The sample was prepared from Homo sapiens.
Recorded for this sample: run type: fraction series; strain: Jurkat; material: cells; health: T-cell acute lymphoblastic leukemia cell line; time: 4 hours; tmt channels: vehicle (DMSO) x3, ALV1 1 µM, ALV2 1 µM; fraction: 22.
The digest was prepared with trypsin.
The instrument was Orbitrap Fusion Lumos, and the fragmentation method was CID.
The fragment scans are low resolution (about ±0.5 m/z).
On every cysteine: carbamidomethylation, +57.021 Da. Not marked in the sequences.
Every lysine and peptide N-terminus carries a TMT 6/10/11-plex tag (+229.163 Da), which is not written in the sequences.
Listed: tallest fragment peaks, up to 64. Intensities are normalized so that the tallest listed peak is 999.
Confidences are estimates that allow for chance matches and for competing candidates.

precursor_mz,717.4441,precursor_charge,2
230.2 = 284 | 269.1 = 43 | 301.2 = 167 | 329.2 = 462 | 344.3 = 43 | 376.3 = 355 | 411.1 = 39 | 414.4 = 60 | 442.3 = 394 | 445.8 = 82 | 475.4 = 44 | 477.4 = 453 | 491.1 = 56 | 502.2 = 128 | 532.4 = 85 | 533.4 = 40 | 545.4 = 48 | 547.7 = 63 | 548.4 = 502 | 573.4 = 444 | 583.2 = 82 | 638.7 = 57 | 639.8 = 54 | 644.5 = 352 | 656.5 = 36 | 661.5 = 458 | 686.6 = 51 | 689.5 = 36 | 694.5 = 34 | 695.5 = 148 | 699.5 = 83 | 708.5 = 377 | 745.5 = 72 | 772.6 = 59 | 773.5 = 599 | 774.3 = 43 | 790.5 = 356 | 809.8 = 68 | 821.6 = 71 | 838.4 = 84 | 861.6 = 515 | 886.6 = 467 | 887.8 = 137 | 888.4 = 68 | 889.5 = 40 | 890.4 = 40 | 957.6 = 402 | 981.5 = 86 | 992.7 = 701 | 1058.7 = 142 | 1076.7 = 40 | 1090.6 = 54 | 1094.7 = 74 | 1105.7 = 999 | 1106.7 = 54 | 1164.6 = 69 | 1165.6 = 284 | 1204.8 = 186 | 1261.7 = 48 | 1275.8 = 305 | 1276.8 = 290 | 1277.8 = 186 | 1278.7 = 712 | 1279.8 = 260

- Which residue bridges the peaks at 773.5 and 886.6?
  Gap 113.1: leucine or isoleucine (L/I), residue mass 113.1.

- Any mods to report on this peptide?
  No.

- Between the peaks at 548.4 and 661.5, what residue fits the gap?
  A gap of 113.1 fits leucine or isoleucine (L/I), residue mass 113.1.

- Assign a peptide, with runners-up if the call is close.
  VIMAELATK (99%)

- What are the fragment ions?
  m/z 301.2: a1
m/z 329.2: b1
m/z 376.3: y1
m/z 414.4: a2
m/z 442.3: b2
m/z 477.4: y2
m/z 545.4: a3
m/z 548.4: y3
m/z 573.4: b3
m/z 644.5: b4
m/z 661.5: y4
m/z 708.5: precursor-H2O(2+)
m/z 745.5: a5
m/z 772.6: y5-H2O
m/z 773.5: b5
m/z 790.5: y5
m/z 861.6: y6
m/z 886.6: b6
m/z 887.8: b6 isotope
m/z 957.6: b7
m/z 992.7: y7
m/z 1058.7: b8
m/z 1105.7: y8
m/z 1106.7: y8 isotope

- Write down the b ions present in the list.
  b1, b2, b3, b4, b5, b6, b7 and b8.